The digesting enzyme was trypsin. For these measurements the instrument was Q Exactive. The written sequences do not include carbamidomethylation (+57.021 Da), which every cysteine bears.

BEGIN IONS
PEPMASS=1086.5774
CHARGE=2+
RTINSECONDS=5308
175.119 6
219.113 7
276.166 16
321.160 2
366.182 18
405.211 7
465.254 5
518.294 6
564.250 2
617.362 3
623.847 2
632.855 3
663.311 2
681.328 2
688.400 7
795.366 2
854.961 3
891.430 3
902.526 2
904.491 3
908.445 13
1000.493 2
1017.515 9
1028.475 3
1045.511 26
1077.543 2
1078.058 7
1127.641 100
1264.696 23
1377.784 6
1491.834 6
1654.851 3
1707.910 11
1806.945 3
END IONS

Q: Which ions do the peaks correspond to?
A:
175.119 → y1
219.113 → b2
276.166 → y2
366.182 → b3
405.211 → y3
465.254 → b4
518.294 → y4
617.362 → y5
623.847 → y11-H2O^2
632.855 → y11^2
663.311 → b6-H2O
681.328 → b6
688.400 → y6
795.366 → b7
891.430 → b8-NH3
902.526 → y8
908.445 → b8
1017.515 → a9
1028.475 → b9-NH3
1045.511 → b9
1078.058 → prec-NH3^2
1127.641 → y10
1264.696 → y11
1377.784 → y12
1491.834 → y13
1654.851 → b15
1707.910 → y15

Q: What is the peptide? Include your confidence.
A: AFFVSENLHPQTIAVIETR [almost certain]

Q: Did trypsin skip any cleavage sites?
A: Missed sites: 0.

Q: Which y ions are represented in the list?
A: y1, y2, y3, y4, y5, y6, y8, y10, y11, y12, y13 and y15.

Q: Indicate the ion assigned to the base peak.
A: The signal at m/z 1127.641 corresponds to y10, namely the last 10 residues (PQTIAVIETR), charge 1+.

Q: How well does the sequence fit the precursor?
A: Using the theoretical m/z of 1086.5760, one obtains an error of +1.3 ppm.